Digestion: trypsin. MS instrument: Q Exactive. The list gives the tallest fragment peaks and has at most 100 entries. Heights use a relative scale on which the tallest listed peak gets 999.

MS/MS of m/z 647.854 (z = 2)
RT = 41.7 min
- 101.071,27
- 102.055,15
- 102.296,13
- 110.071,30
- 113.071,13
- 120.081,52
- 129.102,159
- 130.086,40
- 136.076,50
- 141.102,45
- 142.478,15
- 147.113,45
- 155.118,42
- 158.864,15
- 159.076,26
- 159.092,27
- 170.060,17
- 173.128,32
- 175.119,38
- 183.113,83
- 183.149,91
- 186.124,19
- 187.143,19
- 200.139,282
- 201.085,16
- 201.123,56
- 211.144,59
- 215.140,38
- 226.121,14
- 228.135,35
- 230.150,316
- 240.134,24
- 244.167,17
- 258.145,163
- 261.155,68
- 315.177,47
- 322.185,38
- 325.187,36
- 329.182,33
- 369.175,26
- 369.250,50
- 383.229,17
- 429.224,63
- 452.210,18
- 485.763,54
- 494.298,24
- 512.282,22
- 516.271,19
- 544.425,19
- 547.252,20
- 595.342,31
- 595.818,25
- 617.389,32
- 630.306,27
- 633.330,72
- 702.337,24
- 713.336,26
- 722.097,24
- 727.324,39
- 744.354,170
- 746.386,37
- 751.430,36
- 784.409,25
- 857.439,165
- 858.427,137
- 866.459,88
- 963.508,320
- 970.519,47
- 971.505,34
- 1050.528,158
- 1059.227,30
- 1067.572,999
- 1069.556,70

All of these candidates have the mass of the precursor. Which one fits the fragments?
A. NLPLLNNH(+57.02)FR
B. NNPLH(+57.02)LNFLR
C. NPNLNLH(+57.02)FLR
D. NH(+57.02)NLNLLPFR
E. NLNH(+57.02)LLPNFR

Pick A, NLPLLNNH(+57.02)FR. Matched ions (b and y): 12 for A, 2 for B, 1 for C, 2 for D and 4 for E.

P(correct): 90%
Fragment assignments:
110.071  immonium H
120.081  immonium F
175.119  y1
183.149  internal-LP-CO
200.139  a2
211.144  internal-LP
228.135  b2
322.185  y2
325.187  b3
429.224  y6²⁺
485.763  y7²⁺
516.271  y3
630.306  y4
727.324  y5-NH3
744.354  y5
857.439  y6
970.519  y7
1067.572  y8